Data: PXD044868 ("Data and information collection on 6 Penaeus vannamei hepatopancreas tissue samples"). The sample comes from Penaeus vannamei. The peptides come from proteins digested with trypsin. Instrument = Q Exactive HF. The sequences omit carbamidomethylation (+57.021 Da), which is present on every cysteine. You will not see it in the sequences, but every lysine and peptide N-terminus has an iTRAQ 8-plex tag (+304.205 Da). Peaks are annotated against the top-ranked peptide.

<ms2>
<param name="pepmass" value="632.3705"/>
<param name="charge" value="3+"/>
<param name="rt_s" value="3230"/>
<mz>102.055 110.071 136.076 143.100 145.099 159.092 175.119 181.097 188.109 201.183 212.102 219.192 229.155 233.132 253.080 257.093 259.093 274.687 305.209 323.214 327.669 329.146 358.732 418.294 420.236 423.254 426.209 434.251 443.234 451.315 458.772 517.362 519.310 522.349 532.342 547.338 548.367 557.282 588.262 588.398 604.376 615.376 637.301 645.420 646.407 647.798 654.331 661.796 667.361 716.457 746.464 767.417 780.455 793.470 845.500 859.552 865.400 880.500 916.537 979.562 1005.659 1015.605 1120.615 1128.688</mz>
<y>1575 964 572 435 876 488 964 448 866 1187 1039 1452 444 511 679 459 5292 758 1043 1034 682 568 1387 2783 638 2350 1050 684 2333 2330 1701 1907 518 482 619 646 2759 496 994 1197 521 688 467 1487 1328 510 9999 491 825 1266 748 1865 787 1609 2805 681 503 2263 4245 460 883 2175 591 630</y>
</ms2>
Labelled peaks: [(102.055, "Imm-E"), (175.119, "y1+"), (212.102, "internal-PN"), (305.209, "cleaved tag"), (327.669, "y6++"), (329.146, "internal-AGAE"), (418.294, "b1+"), (426.209, "y4-NH3+"), (443.234, "y4+"), (517.362, "b2+"), (557.282, "y5+"), (588.398, "b3+"), (637.301, "y6-NH3+"), (645.420, "b4+"), (654.331, "y6+"), (716.457, "b5+"), (767.417, "y7+"), (845.500, "b6+"), (880.500, "y8+"), (916.537, "b7+"), (979.562, "y9+"), (1015.605, "b8+"), (1128.688, "b9+")]
Peptide: LVAGAEAVLIPNPGNR - very strong
Theoretical neutral mass: 1894.0943 Da; Precursor mass error: -2.4 ppm; Explained intensity: 51%; Cleavages seen: 13 of 15; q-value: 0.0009; Order taken from the database: P13-N15